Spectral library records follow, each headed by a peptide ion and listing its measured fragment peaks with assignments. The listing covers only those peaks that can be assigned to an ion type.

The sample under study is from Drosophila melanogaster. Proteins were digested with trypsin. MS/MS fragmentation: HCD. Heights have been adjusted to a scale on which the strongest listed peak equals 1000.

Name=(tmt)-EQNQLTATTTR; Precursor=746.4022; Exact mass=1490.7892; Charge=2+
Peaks
112.087: 101 "imm(R-NH3)"
145.098: 91 "TA-CO internal"
155.082: 119 "TA-H2O internal"
158.093: 183 "y1-NH3"
173.092: 101 "TA internal"
175.119: 741 "y1"
230.171: 1000 "tag ion"
243.109: 94 "QN internal"
259.140: 135 "y2-NH3"
276.167: 94 "y2"
331.219: 326 "a1"
359.214: 441 "b1"
377.216: 91 "y3"
459.277: 96 "a2"
487.273: 254 "b2"
549.300: 106 "y5"
573.321: 109 "a3"
601.315: 235 "b3"
650.347: 156 "y6"
701.378: 204 "a4"
729.374: 529 "b4"
737.399: 204 "precursor-H2O++"
737.892: 260 "precursor-NH3++"
763.432: 202 "y7"
842.460: 333 "b5"
891.494: 136 "y8"
943.508: 253 "b6"
1005.534: 228 "y9"
1014.546: 192 "b7"
1115.590: 104 "b8"
1133.593: 355 "y10"
Certainty: 0.99

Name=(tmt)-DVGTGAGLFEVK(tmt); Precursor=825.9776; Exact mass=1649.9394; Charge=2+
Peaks
120.081: 356 "imm(F)"
230.170: 1000 "tag ion"
345.198: 551 "b1"
376.277: 514 "y1"
416.272: 143 "a2"
444.266: 144 "b2"
475.345: 221 "y2"
501.288: 117 "b3"
574.343: 78 "a4"
602.337: 95 "b4"
604.389: 115 "y3"
659.355: 105 "b5"
702.402: 61 "a6"
730.394: 102 "b6"
751.457: 88 "y4"
787.417: 167 "b7"
817.473: 61 "precursor-NH3++"
900.501: 124 "b8"
921.564: 80 "y6"
922.567: 84 "y6 isotope"
1047.568: 92 "b9"
1049.624: 51 "y8"
1148.613: 53 "a10"
1149.622: 54 "a10 isotope"
1176.611: 90 "b10"
1207.692: 49 "y10"
Certainty: 0.99

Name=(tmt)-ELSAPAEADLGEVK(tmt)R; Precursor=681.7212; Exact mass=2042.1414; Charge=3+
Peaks
112.087: 88 "imm(R-NH3)"
141.103: 79 "AP-CO internal"
158.093: 111 "y1-NH3"
169.098: 108 "AP internal"
175.119: 596 "y1"
201.124: 65 "LS internal"
230.170: 1000 "tag ion"
298.140: 151 "PAE internal"
316.227: 95 "y3++"
331.219: 215 "a1"
359.214: 403 "b1"
444.303: 93 "a2"
465.801: 897 "y6++"
472.298: 235 "b2"
484.205: 107 "PAEAD internal"
515.352: 96 "y2-NH3"
541.320: 103 "b3-H2O"
558.834: 129 "y8++"
559.331: 459 "b3"
602.373: 139 "a4"
612.357: 112 "b4-H2O"
630.368: 739 "b4"
707.400: 420 "y11++"
742.919: 89 "y12++"
786.434: 113 "y13++"
798.458: 185 "b6"
800.485: 186 "y5-NH3"
817.511: 162 "y5"
842.977: 142 "y14++"
913.569: 65 "y6-NH3"
927.500: 138 "b7"
930.596: 210 "y6"
1045.624: 112 "y7"
1113.565: 278 "b9"
1116.659: 146 "y8"
1245.702: 85 "y9"
1316.740: 77 "y10"
1413.795: 383 "y11"
Certainty: 0.99

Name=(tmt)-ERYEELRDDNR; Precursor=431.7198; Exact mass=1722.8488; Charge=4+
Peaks
112.087: 366 "imm(R-NH3)"
136.076: 701 "imm(Y)"
158.093: 99 "y1-NH3"
175.119: 358 "y1"
230.170: 117 "tag ion"
258.161: 189 "b2++"
272.136: 276 "y2-NH3"
289.162: 1000 "y2"
331.218: 73 "a1"
359.213: 125 "b1"
387.164: 44 "y3-NH3"
394.705: 223 "y6++"
404.190: 138 "y3"
404.215: 208 "b4++"
440.898: 49 "b8+++"
459.226: 67 "y7++"
459.728: 73 "b5-H2O++"
468.736: 244 "b5++"
479.241: 58 "b9+++"
498.289: 214 "b2-NH3"
500.248: 114 "LRDD internal"
502.188: 45 "y4-NH3"
519.217: 168 "y4"
523.748: 80 "y8++"
524.250: 102 "y8++ isotope"
658.292: 80 "y5-NH3"
661.353: 80 "b3-NH3"
Certainty: 0.99

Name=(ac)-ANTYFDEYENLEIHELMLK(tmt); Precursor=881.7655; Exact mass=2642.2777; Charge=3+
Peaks
102.055: 157 "imm(E)"
110.072: 429 "imm(H)"
114.055: 353 "b1"
120.081: 328 "imm(F)"
136.076: 728 "imm(Y)"
228.098: 394 "b2"
230.170: 970 "tag ion"
311.135: 1000 "b3-H2O"
329.145: 254 "b3"
362.182: 113 "EIH-H2O internal"
376.275: 567 "y1"
380.193: 258 "EIH internal"
489.360: 355 "y2"
620.402: 321 "y3"
733.487: 192 "y4"
862.529: 137 "y5"
999.587: 186 "y6"
Certainty: 0.99

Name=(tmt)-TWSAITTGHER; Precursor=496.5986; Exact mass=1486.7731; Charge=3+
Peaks
110.072: 359 "imm(H)"
112.087: 37 "imm(R-NH3)"
158.093: 53 "y1-NH3"
159.092: 46 "imm(W)"
167.093: 87 "GH-CO internal"
175.119: 451 "y1"
195.088: 172 "GH internal"
221.114: 120 "y3++"
230.170: 177 "tag ion"
239.114: 31 "HE-CO internal"
249.625: 93 "y4++"
267.109: 55 "HE internal"
287.136: 44 "y2-NH3"
296.136: 90 "TGH internal"
300.149: 65 "y5++"
303.223: 53 "a1"
304.162: 106 "y2"
324.131: 58 "GHE internal"
331.218: 279 "b1"
350.673: 31 "y6++"
397.184: 79 "TTGH internal"
424.195: 95 "y3-NH3"
425.179: 43 "TGHE internal"
441.221: 124 "y3"
481.216: 72 "y4-NH3"
489.303: 87 "a2"
498.243: 338 "y4"
499.288: 41 "b2-H2O"
517.299: 261 "b2"
576.336: 182 "a3"
581.280: 37 "y5-H2O"
582.264: 59 "y5-NH3"
586.320: 532 "b3-H2O"
599.291: 443 "y5"
604.331: 1000 "b3"
647.373: 331 "a4"
657.358: 200 "b4-H2O"
675.368: 793 "b4"
682.329: 42 "y6-H2O"
683.312: 83 "y6-NH3"
700.339: 623 "y6"
760.456: 43 "a5"
788.453: 92 "b5"
813.423: 101 "y7"
Certainty: 0.99